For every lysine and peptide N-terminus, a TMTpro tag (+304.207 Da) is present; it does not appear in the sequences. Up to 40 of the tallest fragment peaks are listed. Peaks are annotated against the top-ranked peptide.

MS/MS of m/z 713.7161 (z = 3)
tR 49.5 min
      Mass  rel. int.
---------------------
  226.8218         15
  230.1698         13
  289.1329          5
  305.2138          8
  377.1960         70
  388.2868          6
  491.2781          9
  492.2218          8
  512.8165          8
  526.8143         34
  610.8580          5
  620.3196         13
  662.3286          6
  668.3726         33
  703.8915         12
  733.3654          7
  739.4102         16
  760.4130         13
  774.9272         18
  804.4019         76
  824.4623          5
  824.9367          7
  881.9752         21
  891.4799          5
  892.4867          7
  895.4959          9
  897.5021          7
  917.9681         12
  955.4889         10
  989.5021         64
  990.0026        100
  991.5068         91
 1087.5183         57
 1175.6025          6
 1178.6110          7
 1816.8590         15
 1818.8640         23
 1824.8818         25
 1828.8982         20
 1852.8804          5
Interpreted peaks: 377.1960 (y3) | 492.2218 (y4) | 662.3286 (y6) | 733.3654 (y7) | 804.4019 (y8) | 1087.5183 (y11) | 760.4130 (y12^2) | 824.9367 (y13^2) | 491.2781 (b2) | 620.3196 (b3) | 526.8143 (b4^2) | 610.8580 (b6^2) | 668.3726 (b7^2) | 703.8915 (b8^2) | 739.4102 (b9^2) | 774.9272 (b10^2) | 824.4623 (b11^2) | 881.9752 (b12^2) | 289.1329 (y2-17) | 305.2138 (tag ion)
Best candidate: GEEKPADAAAVDAMR
Estimated confidence: firm, 99%
Formula: C78[13C]14H153N21[15N]4O30S | Calculated mass: 2138.1287 Da | Error: -1.0 ppm | Share of listed intensity explained: 49% | Cleavages seen: 10 of 14 | Species: Bdellovibrio bacteriovorus | Precursor neutral mass: 2138.126 Da | Order not shown by the fragments: G1-E2, P5-A6, A13-R15

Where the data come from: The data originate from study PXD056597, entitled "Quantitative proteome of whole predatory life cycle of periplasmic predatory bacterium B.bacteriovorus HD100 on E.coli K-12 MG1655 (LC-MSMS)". The specimen is from Bdellovibrio bacteriovorus HD100. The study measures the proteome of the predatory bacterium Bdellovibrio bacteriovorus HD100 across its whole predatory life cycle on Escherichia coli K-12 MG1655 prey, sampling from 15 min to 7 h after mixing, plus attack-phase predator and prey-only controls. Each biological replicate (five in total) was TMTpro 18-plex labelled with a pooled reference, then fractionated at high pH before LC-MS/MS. Protein cleavage by trypsin. Spectra were acquired on Orbitrap Fusion Lumos.